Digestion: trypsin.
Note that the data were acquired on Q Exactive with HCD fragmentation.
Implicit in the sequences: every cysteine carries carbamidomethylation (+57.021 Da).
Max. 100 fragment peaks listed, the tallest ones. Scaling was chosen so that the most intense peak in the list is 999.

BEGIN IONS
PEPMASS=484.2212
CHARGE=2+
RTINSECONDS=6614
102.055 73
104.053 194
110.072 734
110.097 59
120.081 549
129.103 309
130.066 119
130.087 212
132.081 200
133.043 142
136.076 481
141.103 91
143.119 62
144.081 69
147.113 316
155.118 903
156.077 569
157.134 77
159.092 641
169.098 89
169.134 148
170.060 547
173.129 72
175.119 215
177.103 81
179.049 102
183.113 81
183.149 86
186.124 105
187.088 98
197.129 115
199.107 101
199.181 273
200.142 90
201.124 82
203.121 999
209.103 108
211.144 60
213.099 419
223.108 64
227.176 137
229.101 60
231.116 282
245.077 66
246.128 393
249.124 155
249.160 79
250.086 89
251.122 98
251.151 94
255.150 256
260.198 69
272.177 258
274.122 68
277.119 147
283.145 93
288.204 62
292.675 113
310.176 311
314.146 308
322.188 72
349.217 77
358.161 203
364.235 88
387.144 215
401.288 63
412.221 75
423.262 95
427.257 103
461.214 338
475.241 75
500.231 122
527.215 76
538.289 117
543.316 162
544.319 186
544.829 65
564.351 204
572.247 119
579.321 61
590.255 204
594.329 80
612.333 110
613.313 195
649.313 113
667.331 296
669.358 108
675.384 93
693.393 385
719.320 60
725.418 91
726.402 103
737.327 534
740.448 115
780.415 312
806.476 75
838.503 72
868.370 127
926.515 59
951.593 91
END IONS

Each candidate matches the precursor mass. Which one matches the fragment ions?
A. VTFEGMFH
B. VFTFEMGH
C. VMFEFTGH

Candidate C.

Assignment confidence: 0.99
Interpreted peaks: y1 156.077; y2 213.099; y3 314.146; y4 461.214; y5 590.255; y6 737.327; y7 868.370; b2 231.116; y5-18 572.247; y6-18 719.320; a2 203.121; imm(E) 102.055; imm(M) 104.053; imm(H) 110.072; imm(F) 120.081